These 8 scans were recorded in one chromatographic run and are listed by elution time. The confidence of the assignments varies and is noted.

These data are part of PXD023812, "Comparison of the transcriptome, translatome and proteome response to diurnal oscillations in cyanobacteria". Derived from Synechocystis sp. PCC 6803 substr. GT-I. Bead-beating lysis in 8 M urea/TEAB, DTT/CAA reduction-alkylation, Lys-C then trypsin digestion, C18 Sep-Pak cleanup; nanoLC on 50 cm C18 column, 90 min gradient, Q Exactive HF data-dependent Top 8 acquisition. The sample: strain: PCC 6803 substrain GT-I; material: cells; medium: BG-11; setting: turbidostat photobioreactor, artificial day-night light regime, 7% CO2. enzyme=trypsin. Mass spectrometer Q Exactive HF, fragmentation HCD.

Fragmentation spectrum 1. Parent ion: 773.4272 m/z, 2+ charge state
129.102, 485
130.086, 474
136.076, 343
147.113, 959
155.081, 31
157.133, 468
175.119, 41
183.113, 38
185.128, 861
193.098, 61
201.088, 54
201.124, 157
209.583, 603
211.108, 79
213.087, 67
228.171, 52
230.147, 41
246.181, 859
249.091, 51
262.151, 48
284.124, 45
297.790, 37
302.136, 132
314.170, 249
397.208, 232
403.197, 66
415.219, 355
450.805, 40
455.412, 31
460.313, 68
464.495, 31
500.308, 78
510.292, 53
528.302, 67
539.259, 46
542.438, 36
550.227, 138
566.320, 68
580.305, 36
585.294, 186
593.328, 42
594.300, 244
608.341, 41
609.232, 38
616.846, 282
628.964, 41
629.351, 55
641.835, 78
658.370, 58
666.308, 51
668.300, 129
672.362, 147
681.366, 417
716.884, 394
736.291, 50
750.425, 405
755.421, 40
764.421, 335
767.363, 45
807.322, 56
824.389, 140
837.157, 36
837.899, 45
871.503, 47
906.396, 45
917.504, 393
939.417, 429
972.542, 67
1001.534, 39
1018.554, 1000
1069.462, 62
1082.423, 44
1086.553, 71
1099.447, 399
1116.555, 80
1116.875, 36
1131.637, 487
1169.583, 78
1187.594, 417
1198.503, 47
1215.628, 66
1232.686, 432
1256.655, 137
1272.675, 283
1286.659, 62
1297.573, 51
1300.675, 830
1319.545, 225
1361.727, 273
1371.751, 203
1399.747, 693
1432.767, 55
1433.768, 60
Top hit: IAETLTGS[Formyl]RETIVK (85%); else another sequence or form (15%)
Error: -0.7 ppm
Matched intensity: 72%
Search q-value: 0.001
Peaks accounted for: 147.113 y1, 246.181 y2, 460.313 y4, 917.504 y8, 1018.554 y9, 1131.637 y10, 566.320 y10(2+), 1232.686 y11, 616.846 y11(2+), 1361.727 y12, 681.366 y12(2+), 1432.767 y13, 716.884 y13(2+), 185.128 b2, 314.170 b3, 415.219 b4, 528.302 b5, 629.351 b6, 1086.553 b10, 1187.594 b11, 594.300 b11(2+), 1300.675 b12, 1399.747 b13, 129.102 y1-H2O, 130.086 y1-NH3, 228.171 y2-H2O, 1001.534 y9-NH3, 672.362 y12-H2O(2+), 397.208 b4-H2O, 510.292 b5-H2O, 1169.583 b11-H2O, 585.294 b11-H2O(2+), 641.835 b12-H2O(2+), 157.133 a2, 500.308 a5, 1272.675 a12, 1371.751 a13, 764.421 prec-H2O(2+), 201.088 int(AE), 284.124 int(AET-H2O), 302.136 int(AET), 1433.768 y13 iso1

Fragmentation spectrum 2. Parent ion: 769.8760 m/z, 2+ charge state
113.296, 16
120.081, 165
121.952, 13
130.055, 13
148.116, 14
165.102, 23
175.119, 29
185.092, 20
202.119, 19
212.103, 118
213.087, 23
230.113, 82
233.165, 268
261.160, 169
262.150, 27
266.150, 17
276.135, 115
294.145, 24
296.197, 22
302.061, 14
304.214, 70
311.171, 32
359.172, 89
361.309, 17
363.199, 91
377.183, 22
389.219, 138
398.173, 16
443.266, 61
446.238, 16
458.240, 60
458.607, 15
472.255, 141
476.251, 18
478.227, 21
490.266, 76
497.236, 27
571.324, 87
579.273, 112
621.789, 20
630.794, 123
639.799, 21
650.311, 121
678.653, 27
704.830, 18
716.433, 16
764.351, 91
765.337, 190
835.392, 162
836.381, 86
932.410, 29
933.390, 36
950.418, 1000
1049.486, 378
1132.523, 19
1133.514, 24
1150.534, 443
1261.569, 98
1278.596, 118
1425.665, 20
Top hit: IFQTVN[Deamidated]ANATDTSR (50%); else IFQTVNAN[Deamidated]ATDTSR (50%)
Peaks accounted for (first sequence): 175.119 y1, 262.150 y2, 363.199 y3, 478.227 y4, 579.273 y5, 650.311 y6, 764.351 y7, 835.392 y8, 950.418 y9, 1049.486 y10, 1150.534 y11, 1278.596 y12, 639.799 y12(2+), 1425.665 y13, 261.160 b2, 389.219 b3, 490.266 b4, 932.410 y9-H2O, 933.390 y9-NH3, 1132.523 y11-H2O, 1133.514 y11-NH3, 1261.569 y12-NH3, 630.794 y12-H2O(2+), 472.255 b4-H2O, 571.324 b5-H2O, 233.165 a2, 202.119 int(QT-CO), 212.103 int(QT-H2O), 230.113 int(QT), 276.135 int(FQ), 359.172 int(FQT-H2O), 377.183 int(FQT), 476.251 int(FQTV), 120.081 F immonium

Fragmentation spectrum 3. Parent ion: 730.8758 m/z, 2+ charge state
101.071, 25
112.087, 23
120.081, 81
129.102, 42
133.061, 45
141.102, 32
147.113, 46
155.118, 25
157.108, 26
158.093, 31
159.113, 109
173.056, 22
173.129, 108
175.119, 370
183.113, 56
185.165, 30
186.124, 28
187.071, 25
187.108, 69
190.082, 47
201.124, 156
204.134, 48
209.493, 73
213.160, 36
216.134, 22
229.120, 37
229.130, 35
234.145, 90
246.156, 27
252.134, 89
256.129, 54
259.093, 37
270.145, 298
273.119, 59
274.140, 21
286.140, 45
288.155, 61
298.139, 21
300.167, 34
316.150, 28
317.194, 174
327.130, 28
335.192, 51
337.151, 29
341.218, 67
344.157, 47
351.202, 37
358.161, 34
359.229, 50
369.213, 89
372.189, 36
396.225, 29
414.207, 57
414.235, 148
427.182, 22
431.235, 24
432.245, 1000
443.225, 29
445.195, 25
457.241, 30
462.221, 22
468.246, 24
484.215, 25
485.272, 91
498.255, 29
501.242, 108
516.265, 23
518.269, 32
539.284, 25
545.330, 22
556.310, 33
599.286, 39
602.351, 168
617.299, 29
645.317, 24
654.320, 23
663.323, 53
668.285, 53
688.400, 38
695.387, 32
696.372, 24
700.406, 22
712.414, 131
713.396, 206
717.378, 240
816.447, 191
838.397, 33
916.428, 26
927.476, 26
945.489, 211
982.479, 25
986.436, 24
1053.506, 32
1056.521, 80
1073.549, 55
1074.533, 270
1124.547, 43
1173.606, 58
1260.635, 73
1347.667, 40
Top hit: LSSVQ[Deamidated]EVDGIPTSK (99%)
Error: -2.4 ppm
Matched intensity: 57%
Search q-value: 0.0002
Peaks accounted for: 147.113 y1, 234.145 y2, 335.192 y3, 432.245 y4, 545.330 y5, 602.351 y6, 717.378 y7, 816.447 y8, 945.489 y9, 1074.533 y10, 1173.606 y11, 1260.635 y12, 1347.667 y13, 201.124 b2, 288.155 b3, 516.265 b5, 916.428 b9, 129.102 y1-H2O, 216.134 y2-H2O, 414.235 y4-H2O, 927.476 y9-H2O, 1056.521 y10-H2O, 183.113 b2-H2O, 270.145 b3-H2O, 369.213 b4-H2O, 498.255 b5-H2O, 173.129 a2, 159.113 int(SV-CO), 173.056 int(DG), 187.108 int(SV), 229.120 int(VQ[Deamidated]), 256.129 int(SSV-H2O), 259.093 int(Q[Deamidated]E), 274.140 int(SSV), 286.140 int(DGI), 298.139 int(SVQ[Deamidated]-H2O), 316.150 int(SVQ[Deamidated]), 358.161 int(VQ[Deamidated]E), 445.195 int(SVQ[Deamidated]E)

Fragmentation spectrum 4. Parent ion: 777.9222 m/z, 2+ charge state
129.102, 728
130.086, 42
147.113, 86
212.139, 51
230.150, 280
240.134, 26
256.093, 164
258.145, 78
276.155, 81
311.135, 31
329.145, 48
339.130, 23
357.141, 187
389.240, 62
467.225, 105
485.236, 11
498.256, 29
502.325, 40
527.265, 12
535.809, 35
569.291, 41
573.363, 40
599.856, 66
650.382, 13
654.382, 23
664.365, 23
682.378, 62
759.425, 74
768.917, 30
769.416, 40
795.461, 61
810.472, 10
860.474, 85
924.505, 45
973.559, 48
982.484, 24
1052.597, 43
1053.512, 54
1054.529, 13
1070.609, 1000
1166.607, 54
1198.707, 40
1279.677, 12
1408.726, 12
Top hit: SN[Ammonia-loss]ATKPLTGEALLEK (70%); else another sequence or form (30%)
Peaks accounted for: 147.113 y1, 276.155 y2, 389.240 y3, 502.325 y4, 573.363 y5, 759.425 y7, 860.474 y8, 973.559 y9, 1070.609 y10, 535.809 y10(2+), 1198.707 y11, 599.856 y11(2+), 650.382 y12(2+), 256.093 b3, 357.141 b4, 485.236 b5, 982.484 b10, 1053.512 b11, 527.265 b11(2+), 1166.607 b12, 1408.726 b14, 129.102 y1-H2O, 130.086 y1-NH3, 258.145 y2-H2O, 1052.597 y10-H2O, 339.130 b4-H2O, 467.225 b5-H2O, 329.145 a4, 768.917 prec-H2O(2+), 769.416 prec-NH3(2+), 212.139 int(TK-H2O), 230.150 int(TK), 498.256 int(PLTGE), 569.291 int(PLTGEA)

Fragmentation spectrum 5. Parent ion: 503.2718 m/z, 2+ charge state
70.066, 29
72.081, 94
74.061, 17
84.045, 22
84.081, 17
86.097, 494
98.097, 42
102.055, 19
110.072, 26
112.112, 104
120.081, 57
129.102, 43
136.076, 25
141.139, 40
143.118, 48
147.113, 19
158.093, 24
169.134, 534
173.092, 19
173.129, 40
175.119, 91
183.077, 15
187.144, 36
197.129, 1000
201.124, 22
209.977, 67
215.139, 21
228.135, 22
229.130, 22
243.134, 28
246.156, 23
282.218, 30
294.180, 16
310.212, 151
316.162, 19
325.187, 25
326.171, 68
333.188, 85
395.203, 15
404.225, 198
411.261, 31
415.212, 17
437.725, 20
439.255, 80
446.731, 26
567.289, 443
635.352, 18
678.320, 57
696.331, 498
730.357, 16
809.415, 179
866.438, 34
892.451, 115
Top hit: [Delta:H(2)C(2)]-IGLEYASAR (85%); else another sequence or form (15%)
Error: -0.0 ppm
Matched intensity: 81%
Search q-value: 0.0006
Peaks accounted for: 175.119 y1, 246.156 y2, 333.188 y3, 404.225 y4, 567.289 y5, 696.331 y6, 809.415 y7, 866.438 y8, 197.129 b2, 310.212 b3, 439.255 b4, 158.093 y1-NH3, 229.130 y2-NH3, 316.162 y3-NH3, 678.320 y6-H2O, 112.112 a1, 169.134 a2, 282.218 a3, 411.261 a4, 215.139 int(LE-CO), 243.134 int(LE), 84.045 E-H2O immonium, 86.097 L/I immonium, 102.055 E immonium, 136.076 Y immonium

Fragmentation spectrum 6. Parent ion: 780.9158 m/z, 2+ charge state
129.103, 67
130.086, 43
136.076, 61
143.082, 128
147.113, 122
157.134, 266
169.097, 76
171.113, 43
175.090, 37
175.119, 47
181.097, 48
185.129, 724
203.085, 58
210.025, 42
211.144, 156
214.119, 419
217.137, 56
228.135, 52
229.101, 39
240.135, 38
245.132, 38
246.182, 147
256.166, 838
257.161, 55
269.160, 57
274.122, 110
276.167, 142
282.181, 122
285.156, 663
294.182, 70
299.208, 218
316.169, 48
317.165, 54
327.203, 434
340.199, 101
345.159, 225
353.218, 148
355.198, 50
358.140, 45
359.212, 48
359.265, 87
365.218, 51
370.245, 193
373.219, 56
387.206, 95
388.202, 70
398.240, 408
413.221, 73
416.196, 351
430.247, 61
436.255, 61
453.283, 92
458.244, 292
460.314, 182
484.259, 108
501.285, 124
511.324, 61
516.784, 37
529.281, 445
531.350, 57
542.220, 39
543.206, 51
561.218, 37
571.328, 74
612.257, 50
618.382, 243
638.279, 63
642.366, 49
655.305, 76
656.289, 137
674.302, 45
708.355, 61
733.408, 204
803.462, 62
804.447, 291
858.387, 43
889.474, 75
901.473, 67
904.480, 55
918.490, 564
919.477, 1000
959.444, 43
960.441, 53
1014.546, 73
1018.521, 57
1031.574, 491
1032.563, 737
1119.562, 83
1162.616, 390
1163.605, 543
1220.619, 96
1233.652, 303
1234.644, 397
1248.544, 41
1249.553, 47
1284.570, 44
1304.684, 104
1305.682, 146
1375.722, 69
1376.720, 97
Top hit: IAAAAMIN[Deamidated]AN[Deamidated]SATIVK (90%); else IAAAAMINAN[Deamidated]SATIVK as its M+1 isotope (5%)
Error: -3.7 ppm
Matched intensity: 62%
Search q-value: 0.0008
Peaks accounted for (first sequence): 147.113 y1, 246.182 y2, 359.265 y3, 460.314 y4, 531.350 y5, 618.382 y6, 733.408 y7, 804.447 y8, 919.477 y9, 1032.563 y10, 516.784 y10(2+), 1163.605 y11, 1234.644 y12, 1305.682 y13, 1376.720 y14, 185.129 b2, 256.166 b3, 327.203 b4, 398.240 b5, 529.281 b6, 642.366 b7, 129.103 y1-H2O, 130.086 y1-NH3, 1014.546 y10-H2O, 157.134 a2, 299.208 a4, 370.245 a5, 501.285 a6, 143.082 int(AA), 175.090 int(AM-CO), 203.085 int(AM), 214.119 int(AAA), 217.137 int(MI-CO), 245.132 int(MI), 274.122 int(AAM), 285.156 int(AAAA), 316.169 int(AMI), 345.159 int(AAAM), 387.206 int(AAMI)

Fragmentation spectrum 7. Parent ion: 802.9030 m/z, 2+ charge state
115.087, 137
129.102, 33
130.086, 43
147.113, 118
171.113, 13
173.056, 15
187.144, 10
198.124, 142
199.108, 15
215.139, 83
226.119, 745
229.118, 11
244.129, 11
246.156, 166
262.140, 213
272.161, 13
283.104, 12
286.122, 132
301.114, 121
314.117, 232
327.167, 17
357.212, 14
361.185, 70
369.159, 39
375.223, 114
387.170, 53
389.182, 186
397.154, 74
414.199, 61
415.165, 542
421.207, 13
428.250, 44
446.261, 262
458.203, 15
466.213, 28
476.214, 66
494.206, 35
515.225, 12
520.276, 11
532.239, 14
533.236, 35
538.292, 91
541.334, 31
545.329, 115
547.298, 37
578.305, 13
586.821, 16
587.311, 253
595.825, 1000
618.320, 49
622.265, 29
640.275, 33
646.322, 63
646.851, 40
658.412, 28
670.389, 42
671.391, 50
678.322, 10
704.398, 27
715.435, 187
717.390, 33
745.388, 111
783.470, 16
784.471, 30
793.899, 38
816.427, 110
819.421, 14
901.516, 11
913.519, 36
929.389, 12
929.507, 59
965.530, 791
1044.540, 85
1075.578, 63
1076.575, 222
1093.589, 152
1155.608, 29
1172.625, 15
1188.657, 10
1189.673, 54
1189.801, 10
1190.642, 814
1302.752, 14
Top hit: C[Pyro-carbamidomethyl]GLTPQYSGLVALDK (70%); else another sequence or form (30%)
Peaks accounted for: 147.113 y1, 262.140 y2, 375.223 y3, 446.261 y4, 545.329 y5, 658.412 y6, 715.435 y7, 965.530 y9, 1093.589 y10, 547.298 y10(2+), 1190.642 y11, 595.825 y11(2+), 314.117 b3, 415.165 b4, 640.275 b6, 129.102 y1-H2O, 130.086 y1-NH3, 244.129 y2-H2O, 357.212 y3-H2O, 428.250 y4-H2O, 1075.578 y10-H2O, 538.292 y10-H2O(2+), 1172.625 y11-H2O, 586.821 y11-H2O(2+), 587.311 y11-NH3(2+), 397.154 b4-H2O, 494.206 b5-H2O, 622.265 b6-H2O, 929.389 b9-H2O, 286.122 a3, 387.170 a4, 793.899 prec-H2O(2+), 171.113 int(GL), 187.144 int(LT-CO), 198.124 int(PQ-CO), 199.108 int(TP), 215.139 int(LT), 226.119 int(PQ), 229.118 int(LD), 272.161 int(GLT), 327.167 int(TPQ), 389.182 int(PQY), 421.207 int(YSGL), 476.214 int(PQYS), 533.236 int(PQYSG), 646.322 int(PQYSGL)

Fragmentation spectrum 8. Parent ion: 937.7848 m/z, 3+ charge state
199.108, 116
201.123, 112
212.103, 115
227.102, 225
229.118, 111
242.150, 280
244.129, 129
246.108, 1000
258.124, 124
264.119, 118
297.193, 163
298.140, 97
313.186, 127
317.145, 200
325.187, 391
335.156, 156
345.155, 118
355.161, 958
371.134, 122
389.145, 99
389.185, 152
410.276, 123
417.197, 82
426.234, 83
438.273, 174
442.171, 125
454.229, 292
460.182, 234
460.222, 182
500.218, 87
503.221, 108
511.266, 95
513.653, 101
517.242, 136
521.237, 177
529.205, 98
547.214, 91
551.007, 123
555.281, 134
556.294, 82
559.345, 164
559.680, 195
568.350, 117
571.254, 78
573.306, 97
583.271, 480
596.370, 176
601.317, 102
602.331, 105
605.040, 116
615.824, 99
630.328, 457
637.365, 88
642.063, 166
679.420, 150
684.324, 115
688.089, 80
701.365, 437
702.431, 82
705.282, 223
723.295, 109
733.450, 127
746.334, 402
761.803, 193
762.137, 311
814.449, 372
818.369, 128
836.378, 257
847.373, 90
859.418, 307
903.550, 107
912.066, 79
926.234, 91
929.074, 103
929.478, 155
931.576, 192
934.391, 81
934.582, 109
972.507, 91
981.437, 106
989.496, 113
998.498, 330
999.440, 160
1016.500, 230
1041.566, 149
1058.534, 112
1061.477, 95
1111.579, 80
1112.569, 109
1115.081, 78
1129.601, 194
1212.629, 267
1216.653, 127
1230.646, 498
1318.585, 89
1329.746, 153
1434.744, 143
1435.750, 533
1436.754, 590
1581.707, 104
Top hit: LQAM[Oxidation]GIAIDSLTPEQVEYIN[Deamidated]SWASGT (98%)
Error: +0.2 ppm
Matched intensity: 54%
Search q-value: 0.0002
Peaks accounted for: 264.119 y3, 335.156 y4, 521.237 y5, 723.295 y7, 836.378 y8, 999.440 y9, 1581.707 y14, 242.150 b2, 313.186 b3, 460.222 b4, 517.242 b5, 630.328 b6, 701.365 b7, 814.449 b8, 929.478 b9, 1016.500 b10, 1129.601 b11, 1230.646 b12, 246.108 y3-H2O, 317.145 y4-H2O, 503.221 y5-H2O, 705.282 y7-H2O, 818.369 y8-H2O, 981.437 y9-H2O, 500.218 b5-NH3, 637.365 b7-CH4SO, 998.498 b10-H2O, 1111.579 b11-H2O, 1112.569 b11-NH3, 1212.629 b12-H2O, 602.331 a6, 345.155 int(SWA), 355.161 int(PEQ), 371.134 int(N[Deamidated]SW-H2O), 389.145 int(N[Deamidated]SW), 389.185 int(AM[Oxidation]GI), 417.197 int(DSLT), 454.229 int(PEQV), 460.182 int(N[Deamidated]SWA), 583.271 int(PEQVE), 746.334 int(PEQVEY)